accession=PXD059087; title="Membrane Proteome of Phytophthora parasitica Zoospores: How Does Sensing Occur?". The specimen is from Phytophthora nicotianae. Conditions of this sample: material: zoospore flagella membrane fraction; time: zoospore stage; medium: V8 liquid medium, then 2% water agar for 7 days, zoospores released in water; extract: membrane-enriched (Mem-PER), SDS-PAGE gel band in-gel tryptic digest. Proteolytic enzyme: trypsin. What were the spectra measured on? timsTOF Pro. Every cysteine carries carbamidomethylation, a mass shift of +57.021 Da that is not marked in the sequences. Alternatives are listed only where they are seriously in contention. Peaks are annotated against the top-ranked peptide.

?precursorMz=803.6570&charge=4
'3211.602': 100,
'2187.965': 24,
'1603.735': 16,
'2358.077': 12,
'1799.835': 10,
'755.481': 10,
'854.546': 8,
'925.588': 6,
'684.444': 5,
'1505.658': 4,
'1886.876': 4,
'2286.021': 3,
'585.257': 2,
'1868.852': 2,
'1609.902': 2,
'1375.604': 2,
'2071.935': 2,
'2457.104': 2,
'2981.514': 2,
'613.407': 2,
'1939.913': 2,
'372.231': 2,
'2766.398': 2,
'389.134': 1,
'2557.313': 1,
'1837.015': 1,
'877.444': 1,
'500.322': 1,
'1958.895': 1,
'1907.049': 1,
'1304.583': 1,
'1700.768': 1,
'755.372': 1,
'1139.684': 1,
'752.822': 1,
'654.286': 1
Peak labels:
- 372.231: y3
- 500.322: y4
- 613.407: y5
- 684.444: y6
- 755.481: y7
- 854.546: y8
- 925.588: y9
- 1139.684: y11
- 1837.015: y18
- 2766.398: y27
- 2981.514: y29
- 654.286: b6
- 1304.583: b12
- 1375.604: b13
- 752.822: b14(2+)
- 1603.735: b15
- 1700.768: b16
- 1799.835: b17
- 1886.876: b18
- 2187.965: b21
- 2358.077: b23
- 1868.852: b18-H2O
- 1939.913: b19-H2O
- 3211.602: prec
- 389.134: SADD internal
- 585.257: PVSADD internal
Peptide call: TESQHADAQAQHAEVPVSADDVAVAAIKPQK - 0.99
Mods: none
Formula: C136H219N41O49
Monoisotopic mass: 3210.5905 Da
Intensity explained: 92%
Backbone bonds with an ion: 19 of 30